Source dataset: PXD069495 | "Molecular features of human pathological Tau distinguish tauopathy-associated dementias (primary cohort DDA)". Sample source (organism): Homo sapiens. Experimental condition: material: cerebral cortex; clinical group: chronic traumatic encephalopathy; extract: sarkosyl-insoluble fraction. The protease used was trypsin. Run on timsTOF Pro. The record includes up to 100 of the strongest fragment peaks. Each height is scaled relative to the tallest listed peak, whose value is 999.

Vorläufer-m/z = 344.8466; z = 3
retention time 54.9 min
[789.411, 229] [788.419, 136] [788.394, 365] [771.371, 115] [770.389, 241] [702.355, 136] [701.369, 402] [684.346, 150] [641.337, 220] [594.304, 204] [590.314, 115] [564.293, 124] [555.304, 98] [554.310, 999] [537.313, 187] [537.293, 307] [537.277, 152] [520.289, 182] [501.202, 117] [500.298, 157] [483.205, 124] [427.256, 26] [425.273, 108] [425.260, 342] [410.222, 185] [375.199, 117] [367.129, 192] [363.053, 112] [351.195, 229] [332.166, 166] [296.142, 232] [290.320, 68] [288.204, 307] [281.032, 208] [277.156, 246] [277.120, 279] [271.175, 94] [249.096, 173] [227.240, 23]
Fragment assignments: {"y(2)": 288.204, "y(3)": 425.260, "y(4)": 554.310, "y(5)": 701.369, "y(5)++": 351.195, "y(6)": 788.394, "b(3)": 332.166, "y(2)-NH3": 271.175, "y(4)-NH3": 537.277, "y(5)-NH3": 684.346, "y(6)-H2O": 770.389, "y(6)-NH3": 771.371, "internal FE": 277.120}
Suggested sequence: PFSFEHIR
Conf.: almost certain
Other possibilities: n/a
Molecular formula: C49H69N13O12 | Mass error: -0.9 ppm | Matched intensity: 49% | Bond coverage: 5 of 7 | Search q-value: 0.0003 | Species: Homo sapiens | Precursor neutral mass: 1031.518 Da | Termini: one end was not made by the enzyme | Residues whose order the peaks leave open: P1-F2, I7-R8